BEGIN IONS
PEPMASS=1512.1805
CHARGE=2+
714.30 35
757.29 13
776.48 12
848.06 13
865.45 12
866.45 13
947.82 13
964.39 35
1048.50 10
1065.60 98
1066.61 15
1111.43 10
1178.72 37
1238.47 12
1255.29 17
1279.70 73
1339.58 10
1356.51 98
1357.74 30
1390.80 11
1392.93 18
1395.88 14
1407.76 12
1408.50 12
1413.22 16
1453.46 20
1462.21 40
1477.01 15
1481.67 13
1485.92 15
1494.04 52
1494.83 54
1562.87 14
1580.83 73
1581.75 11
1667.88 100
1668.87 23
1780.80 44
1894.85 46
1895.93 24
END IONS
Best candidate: TPQNSADC[+47.9847]TYNLSSTLTLTSTQYNSHK 85%
Mods: trioxidation on C8 | Elemental formula: C124H195N35O51S | Theoretical neutral mass: 3022.3462 Da | Precursor error: +0.1 ppm | Explained intensity: 73% | Bonds covered: 14 of 26 | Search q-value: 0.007 | Order not shown by the fragments: T1-P2, Q3-D7, T9-Y10, S20-T21, Q22-K27
Ion assignments: 714.30 [b7]; 776.48 [y6]; 865.45 [b8]; 964.39 [y8]; 1048.50 [y9-NH3]; 1065.60 [y9]; 1066.61 [y9 iso1]; 1111.43 [b10-H2O]; 1178.72 [y10]; 1279.70 [y11]; 1339.58 [b12-NH3]; 1356.51 [b12]; 1392.93 [y12]; 1413.22 [y25^2+]; 1494.04 [y13]; 1562.87 [y14-H2O]; 1580.83 [y14]; 1581.75 [y14 iso1]; 1667.88 [y15]; 1668.87 [y15 iso1]; 1780.80 [y16]; 1894.85 [y17]; 1895.93 [y17 iso1]

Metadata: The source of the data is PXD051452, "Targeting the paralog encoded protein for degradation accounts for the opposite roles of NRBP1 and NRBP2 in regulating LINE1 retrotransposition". The sample under study is from Homo sapiens. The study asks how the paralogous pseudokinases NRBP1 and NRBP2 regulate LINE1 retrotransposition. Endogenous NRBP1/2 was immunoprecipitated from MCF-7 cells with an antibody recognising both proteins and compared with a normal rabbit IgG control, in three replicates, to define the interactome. Sample details: strain: MCF-7; material: cells; extract: immunoprecipitate, in-gel trypsin digest. The digest was prepared with trypsin. MS2 resolution: low (0.5 m/z tolerance).